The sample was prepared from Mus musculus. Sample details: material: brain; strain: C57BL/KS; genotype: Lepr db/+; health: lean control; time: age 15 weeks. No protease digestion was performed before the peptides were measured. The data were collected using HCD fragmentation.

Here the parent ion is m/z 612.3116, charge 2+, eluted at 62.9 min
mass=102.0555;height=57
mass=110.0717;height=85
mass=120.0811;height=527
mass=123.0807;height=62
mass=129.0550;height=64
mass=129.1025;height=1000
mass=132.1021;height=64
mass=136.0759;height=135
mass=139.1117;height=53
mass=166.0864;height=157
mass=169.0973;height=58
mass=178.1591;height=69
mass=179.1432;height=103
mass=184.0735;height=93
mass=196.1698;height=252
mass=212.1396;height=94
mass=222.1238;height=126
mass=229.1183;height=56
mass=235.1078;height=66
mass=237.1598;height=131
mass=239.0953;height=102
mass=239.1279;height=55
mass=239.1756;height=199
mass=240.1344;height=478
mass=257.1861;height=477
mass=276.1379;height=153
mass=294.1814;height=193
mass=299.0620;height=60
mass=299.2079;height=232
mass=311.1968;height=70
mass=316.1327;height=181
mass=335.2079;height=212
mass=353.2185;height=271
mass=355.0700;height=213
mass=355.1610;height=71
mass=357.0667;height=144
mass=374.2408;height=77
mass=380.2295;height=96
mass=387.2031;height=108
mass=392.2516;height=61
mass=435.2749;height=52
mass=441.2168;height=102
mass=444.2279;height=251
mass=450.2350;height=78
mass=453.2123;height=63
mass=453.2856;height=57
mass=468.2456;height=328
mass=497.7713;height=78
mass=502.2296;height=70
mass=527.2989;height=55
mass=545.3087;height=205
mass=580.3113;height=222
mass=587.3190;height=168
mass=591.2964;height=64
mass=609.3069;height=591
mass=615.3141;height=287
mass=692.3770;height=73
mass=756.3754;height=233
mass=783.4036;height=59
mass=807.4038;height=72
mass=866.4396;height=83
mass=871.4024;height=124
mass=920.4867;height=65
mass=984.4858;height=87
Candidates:
* (-17.03)-QKLDFPAM(+15.99)KF: 99%
Calculated monoisotopic mass: 1222.6056 Da
Share of listed intensity explained: 52%
Cleavages seen: 7 of 9
Measured neutral mass: 1222.609 Da
Residues the ladder does not order: Q1-K2, P6-A7
Identified fragments: [(166.09, "y1"), (294.18, "y2"), (441.22, "y3"), (609.31, "y5"), (756.38, "y6"), (871.40, "y7"), (984.49, "y8"), (240.13, "b2"), (353.22, "b3"), (468.25, "b4"), (615.31, "b5"), (783.40, "b7"), (545.31, "y5-64"), (692.38, "y6-64"), (807.40, "y7-64"), (920.49, "y8-64"), (222.12, "b2-18"), (335.21, "b3-18"), (450.24, "b4-18"), (866.44, "b8-64"), (212.14, "a2"), (587.32, "a5"), (580.31, "precursor-64^2+"), (316.13, "int PAM(+15.99)"), (444.23, "int PAM(+15.99)K"), (120.08, "imm F")]